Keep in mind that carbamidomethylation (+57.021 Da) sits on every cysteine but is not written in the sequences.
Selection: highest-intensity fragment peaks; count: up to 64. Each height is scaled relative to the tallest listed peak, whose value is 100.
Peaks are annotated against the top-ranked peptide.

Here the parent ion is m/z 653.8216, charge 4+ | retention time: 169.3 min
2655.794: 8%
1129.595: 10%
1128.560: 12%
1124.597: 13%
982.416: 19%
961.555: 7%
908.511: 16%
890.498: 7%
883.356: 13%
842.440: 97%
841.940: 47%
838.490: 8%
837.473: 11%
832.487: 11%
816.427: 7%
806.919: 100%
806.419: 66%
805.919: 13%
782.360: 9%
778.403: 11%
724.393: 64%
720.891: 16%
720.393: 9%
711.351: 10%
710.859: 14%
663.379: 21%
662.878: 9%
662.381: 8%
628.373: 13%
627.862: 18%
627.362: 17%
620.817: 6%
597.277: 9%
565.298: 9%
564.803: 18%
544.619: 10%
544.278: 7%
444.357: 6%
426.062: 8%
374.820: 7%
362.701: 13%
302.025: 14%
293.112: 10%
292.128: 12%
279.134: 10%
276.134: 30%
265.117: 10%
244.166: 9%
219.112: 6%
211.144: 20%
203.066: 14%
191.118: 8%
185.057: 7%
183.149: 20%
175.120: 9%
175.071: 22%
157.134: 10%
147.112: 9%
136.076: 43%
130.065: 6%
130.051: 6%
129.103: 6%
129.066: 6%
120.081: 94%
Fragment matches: {"imm. Y": 136.08, "a2+": 175.07, "y1+": 175.12, "b2-H2O+": 185.06, "b2+": 203.07, "internal GYA": 292.13, "y6++": 362.70, "y14+++": 544.28, "y10++": 564.80, "y11-NH3++": 620.82, "y12++": 710.86, "y6+": 724.39, "y14-H2O++": 806.92, "y7+": 837.47, "b9+": 883.36, "y8+": 908.51, "b10+": 982.42}
Putative peptide: DSGDGVTHNVPIYEGYALPHAIMR (highly likely, 90%)
Molecular formula: C115H174N32O36S | Calculated mass: 2611.2489 Da | Precursor mass error: +3.2 ppm | Explained intensity: 33% | Residues the ladder does not order: D1-S2, G3-N9, P11-I12, Y13-E14, G15-Y16, P19-M23

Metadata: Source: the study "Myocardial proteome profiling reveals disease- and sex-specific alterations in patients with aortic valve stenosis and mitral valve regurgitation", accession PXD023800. The sample material stems from Homo sapiens. Experimental condition: run type: pooled QC; method: Q Exactive HF-X, label-free data-dependent acquisition, unfractionated. The enzyme used for digestion was trypsin. Note that fragmentation was by HCD.